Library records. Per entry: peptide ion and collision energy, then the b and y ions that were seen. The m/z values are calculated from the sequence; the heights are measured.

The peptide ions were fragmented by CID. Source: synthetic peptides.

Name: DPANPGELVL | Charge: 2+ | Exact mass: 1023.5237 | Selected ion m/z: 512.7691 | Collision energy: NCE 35
质荷比 | 相对强度 | 归属
--- | --- | ---
213.087 | 6 | b2
231.170 | 7 | y2
284.124 | 8 | b3
344.254 | 12 | y3
398.167 | 41 | b4
473.297 | 5 | y4
495.220 | 55 | b5
530.318 | 1 | y5
552.241 | 2 | b6
627.371 | 40 | y6
681.284 | 26 | b7
741.414 | 4 | y7
794.368 | 49 | b8
812.451 | 1 | y8
893.436 | 100 | b9
909.504 | 1 | y9
END

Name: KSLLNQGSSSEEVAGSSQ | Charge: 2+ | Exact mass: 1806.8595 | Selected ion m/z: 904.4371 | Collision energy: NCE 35
质荷比 | 相对强度 | 归属
--- | --- | ---
321.140 | 2 | y3
329.218 | 1 | b3
378.162 | 12 | y4
442.302 | 8 | b4
449.199 | 34 | y5
458.248 | 1 | b9^2+
548.267 | 12 | y6
556.345 | 5 | b5
630.807 | 1 | b12^2+
677.310 | 8 | y7
680.341 | 4 | b13^2+
684.404 | 13 | b6
715.860 | 6 | b14^2+
741.425 | 7 | b7
744.370 | 10 | b15^2+
787.886 | 21 | b16^2+
806.353 | 5 | y8
828.457 | 15 | b8
831.402 | 16 | b17^2+
893.385 | 6 | y9
915.489 | 7 | b9
980.417 | 6 | y10
1002.521 | 7 | b10
1067.449 | 4 | y11
1124.470 | 15 | y12
1131.564 | 19 | b11
1252.529 | 8 | y13
1260.607 | 22 | b12
1359.675 | 100 | b13
1366.572 | 13 | y14
1430.712 | 69 | b14
1479.656 | 4 | y15
1487.734 | 18 | b15
1574.766 | 21 | b16
1592.740 | 1 | y16
1661.798 | 5 | b17
END

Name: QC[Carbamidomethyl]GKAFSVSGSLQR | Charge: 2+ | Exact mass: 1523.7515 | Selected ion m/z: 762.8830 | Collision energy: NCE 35
质荷比 | 相对强度 | 归属
--- | --- | ---
289.096 | 8 | b2
303.178 | 11 | y2
346.118 | 8 | b3
390.179 | 15 | b7^2+
416.262 | 13 | y3
417.227 | 10 | y8^2+
474.213 | 13 | b4
503.294 | 19 | y4
526.280 | 20 | y10^2+
545.250 | 17 | b5
555.256 | 15 | b11^2+
560.315 | 42 | y5
590.328 | 25 | y11^2+
647.347 | 84 | y6
692.318 | 26 | b6
746.416 | 100 | y7
779.350 | 2 | b7
833.448 | 72 | y8
878.419 | 19 | b8
965.451 | 20 | b9
980.516 | 54 | y9
1022.472 | 3 | b10
1051.553 | 69 | y10
1109.504 | 10 | b11
1179.648 | 11 | y11
1222.589 | 4 | b12
1236.670 | 21 | y12
1350.647 | 13 | b13
1396.700 | 14 | y13
END

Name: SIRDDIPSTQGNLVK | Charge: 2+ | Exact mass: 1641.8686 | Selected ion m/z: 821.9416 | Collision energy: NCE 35
质荷比 | 相对强度 | 归属
--- | --- | ---
246.181 | 2 | y2
357.224 | 5 | b3
359.265 | 6 | y3
380.222 | 1 | y7^2+
399.211 | 2 | b7^2+
472.251 | 14 | b4
472.264 | 14 | y9^2+
473.308 | 9 | y4
493.251 | 4 | b9^2+
530.330 | 14 | y5
557.280 | 12 | b10^2+
586.320 | 9 | y11^2+
587.278 | 96 | b5
642.813 | 25 | b12^2+
643.833 | 1 | y12^2+
658.388 | 11 | y6
699.355 | 39 | b13^2+
700.362 | 100 | b6
748.889 | 15 | b14^2+
759.436 | 15 | y7
778.426 | 16 | y14^2+
797.415 | 19 | b7
846.468 | 6 | y8
884.447 | 9 | b8
943.521 | 75 | y9
985.495 | 7 | b9
1056.605 | 53 | y10
1113.553 | 18 | b10
1170.575 | 7 | b11
1171.632 | 11 | y11
1284.618 | 11 | b12
1286.659 | 6 | y12
1397.702 | 18 | b13
1442.760 | 2 | y13
1496.770 | 25 | b14
END

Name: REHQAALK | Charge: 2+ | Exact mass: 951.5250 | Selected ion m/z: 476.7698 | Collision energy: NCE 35
质荷比 | 相对强度 | 归属
--- | --- | ---
147.113 | 12 | y1
260.197 | 22 | y2
276.138 | 10 | b4^2+
286.151 | 5 | b2
311.656 | 47 | b5^2+
331.234 | 14 | y3
334.198 | 2 | y6^2+
347.175 | 100 | b6^2+
398.719 | 7 | y7^2+
402.271 | 16 | y4
403.717 | 22 | b7^2+
423.210 | 44 | b3
530.330 | 4 | y5
551.268 | 12 | b4
622.306 | 16 | b5
667.389 | 8 | y6
693.343 | 60 | b6
796.431 | 4 | y7
806.427 | 82 | b7
END

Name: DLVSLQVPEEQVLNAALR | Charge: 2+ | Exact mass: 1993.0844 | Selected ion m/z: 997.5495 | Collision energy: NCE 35
质荷比 | 相对强度 | 归属
--- | --- | ---
288.203 | 1 | y2
328.187 | 2 | b3
359.240 | 2 | y3
415.219 | 2 | b4
430.277 | 3 | y4
507.291 | 1 | y9^2+
528.303 | 3 | b5
544.320 | 7 | y5
620.338 | 3 | y11^2+
656.361 | 14 | b6
657.404 | 10 | y6
669.872 | 3 | y12^2+
755.430 | 37 | b7
756.473 | 18 | y7
790.444 | 4 | y14^2+
833.960 | 9 | y15^2+
852.483 | 4 | b8
883.494 | 4 | y16^2+
884.531 | 16 | y8
981.525 | 9 | b9
1013.574 | 3 | y9
1110.568 | 3 | b10
1142.616 | 3 | y10
1238.626 | 4 | b11
1239.669 | 100 | y11
1337.695 | 5 | b12
1338.738 | 16 | y12
1450.779 | 4 | b13
1466.796 | 6 | y13
1564.822 | 1 | b14
1579.880 | 1 | y14
1635.859 | 2 | b15
1666.912 | 1 | y15
1706.896 | 1 | b16
1819.980 | 4 | b17
1879.065 | 1 | y17
END

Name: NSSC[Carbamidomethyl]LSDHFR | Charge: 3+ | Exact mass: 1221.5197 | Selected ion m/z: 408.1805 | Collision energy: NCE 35
质荷比 | 相对强度 | 归属
--- | --- | ---
161.597 | 1 | y2^2+
175.119 | 2 | y1
202.082 | 17 | b2
230.127 | 3 | y3^2+
287.640 | 1 | y4^2+
289.114 | 2 | b3
322.187 | 2 | y2
331.156 | 15 | y5^2+
449.145 | 1 | b4
451.177 | 1 | b8^2+
459.246 | 3 | y3
467.714 | 30 | y7^2+
511.230 | 100 | y8^2+
554.746 | 28 | y9^2+
562.229 | 2 | b5
574.273 | 6 | y4
649.261 | 1 | b6
661.305 | 1 | y5
764.288 | 1 | b7
774.389 | 1 | y6
934.420 | 1 | y7
END

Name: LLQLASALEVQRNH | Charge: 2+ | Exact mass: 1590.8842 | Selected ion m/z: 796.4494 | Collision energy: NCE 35
质荷比 | 相对强度 | 归属
--- | --- | ---
227.175 | 1 | b2
270.120 | 5 | y2
355.234 | 27 | b3
426.221 | 32 | y3
448.241 | 1 | y7^2+
468.318 | 10 | b4
483.759 | 1 | y8^2+
527.275 | 5 | y9^2+
539.355 | 16 | b5
554.279 | 53 | y4
562.794 | 3 | y10^2+
619.336 | 25 | y11^2+
626.387 | 8 | b6
653.348 | 61 | y5
683.365 | 61 | y12^2+
697.424 | 20 | b7
718.915 | 6 | b13^2+
739.907 | 13 | y13^2+
782.390 | 56 | y6
810.508 | 11 | b8
895.474 | 69 | y7
939.551 | 17 | b9
966.512 | 40 | y8
1038.619 | 17 | b10
1053.544 | 100 | y9
1124.581 | 66 | y10
1166.678 | 7 | b11
1237.665 | 23 | y11
1322.779 | 25 | b12
1365.723 | 8 | y12
1436.822 | 41 | b13
END

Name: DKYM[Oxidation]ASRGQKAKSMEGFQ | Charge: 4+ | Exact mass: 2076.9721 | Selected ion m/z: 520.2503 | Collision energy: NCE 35
质荷比 | 相对强度 | 归属
--- | --- | ---
147.076 | 7 | y1
204.100 | 1 | b3^2+
244.129 | 10 | b2
290.138 | 1 | b7^3+
294.145 | 11 | y2
309.145 | 1 | b8^3+
313.136 | 1 | b5^2+
342.508 | 1 | y9^3+
351.166 | 3 | y3
356.652 | 1 | b6^2+
385.194 | 1 | y10^3+
394.529 | 1 | b10^3+
404.201 | 1 | y11^3+
407.193 | 5 | b3
413.692 | 1 | y7^2+
418.208 | 5 | b11^3+
434.703 | 3 | b7^2+
449.210 | 5 | y8^2+
456.235 | 8 | y12^3+
460.907 | 12 | b12^3+
463.213 | 7 | b8^2+
480.209 | 9 | y4
485.245 | 12 | y13^3+
489.917 | 10 | b13^3+
508.924 | 52 | y14^3+
513.258 | 3 | y9^2+
527.243 | 6 | b9^2+
533.597 | 16 | b14^3+
554.228 | 5 | b4
557.936 | 10 | y15^3+
576.612 | 67 | b15^3+
577.287 | 29 | y10^2+
591.290 | 21 | b10^2+
595.619 | 100 | b16^3+
605.798 | 5 | y11^2+
611.249 | 10 | y5
612.291 | 73 | y16^3+
625.265 | 7 | b5
626.809 | 14 | b11^2+
644.642 | 25 | b17^3+
683.848 | 2 | y12^2+
690.856 | 6 | b12^2+
698.281 | 4 | y6
712.297 | 1 | b6
727.364 | 2 | y13^2+
734.372 | 2 | b13^2+
762.883 | 2 | y14^2+
799.893 | 3 | b14^2+
826.376 | 3 | y7
836.401 | 7 | y15^2+
864.414 | 7 | b15^2+
868.398 | 1 | b7
892.925 | 2 | b16^2+
897.413 | 1 | y8
925.420 | 1 | b8
1252.610 | 1 | b11
END

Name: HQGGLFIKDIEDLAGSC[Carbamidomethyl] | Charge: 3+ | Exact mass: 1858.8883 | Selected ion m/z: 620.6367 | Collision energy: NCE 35
质荷比 | 相对强度 | 归属
--- | --- | ---
179.048 | 3 | y1
190.587 | 1 | b4^2+
247.130 | 1 | b5^2+
266.081 | 5 | y2
266.125 | 5 | b2
320.664 | 1 | b6^2+
323.102 | 12 | y3
323.146 | 12 | b3
377.206 | 1 | b7^2+
380.168 | 1 | b4
394.139 | 7 | y4
441.253 | 1 | b8^2+
493.252 | 1 | b5
498.767 | 3 | b9^2+
507.223 | 5 | y5
554.253 | 6 | y10^2+
555.309 | 10 | b10^2+
610.795 | 2 | y11^2+
619.830 | 1 | b11^2+
640.320 | 3 | b6
677.344 | 4 | b12^2+
684.329 | 2 | y12^2+
733.886 | 36 | b13^2+
751.293 | 3 | y7
753.404 | 8 | b7
769.382 | 100 | y14^2+
769.404 | 100 | b14^2+
797.893 | 22 | y15^2+
797.915 | 22 | b15^2+
841.431 | 64 | b16^2+
864.377 | 3 | y8
881.499 | 1 | b8
979.404 | 1 | y9
996.526 | 1 | b9
1107.499 | 1 | y10
1109.610 | 1 | b10
1353.680 | 1 | b12
END

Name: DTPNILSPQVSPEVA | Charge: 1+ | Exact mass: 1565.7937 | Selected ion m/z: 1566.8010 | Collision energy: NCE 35
质荷比 | 相对强度 | 归属
--- | --- | ---
502.251 | 2 | y5
541.262 | 2 | b5
601.319 | 2 | y6
654.346 | 2 | b6
729.378 | 1 | y7
741.378 | 8 | b7
826.430 | 100 | y8
838.430 | 1 | b8
913.463 | 36 | y9
966.489 | 7 | b9
1026.547 | 13 | y10
1065.557 | 60 | b10
1139.631 | 4 | y11
1152.589 | 74 | b11
1249.642 | 1 | b12
1253.674 | 1 | y12
1350.726 | 48 | y13
1378.685 | 7 | b13
1451.774 | 5 | y14
1477.753 | 67 | b14
END

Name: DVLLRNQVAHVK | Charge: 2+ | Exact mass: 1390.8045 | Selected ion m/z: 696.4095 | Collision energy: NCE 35
质荷比 | 相对强度 | 归属
--- | --- | ---
215.103 | 1 | b2
246.181 | 4 | y2
328.187 | 1 | b3
341.206 | 1 | y6^2+
383.240 | 7 | y3
398.227 | 2 | y7^2+
420.240 | 1 | b7^2+
454.277 | 7 | y4
469.775 | 2 | b8^2+
476.278 | 1 | y8^2+
505.293 | 3 | b9^2+
532.820 | 3 | y9^2+
553.346 | 2 | y5
573.823 | 100 | b10^2+
589.362 | 5 | y10^2+
597.372 | 3 | b5
623.357 | 54 | b11^2+
638.896 | 39 | y11^2+
681.404 | 2 | y6
711.415 | 1 | b6
795.447 | 3 | y7
839.473 | 5 | b7
938.542 | 17 | b8
951.548 | 2 | y8
1009.579 | 47 | b9
1064.632 | 2 | y9
1146.638 | 13 | b10
1177.716 | 1 | y10
1245.706 | 5 | b11
END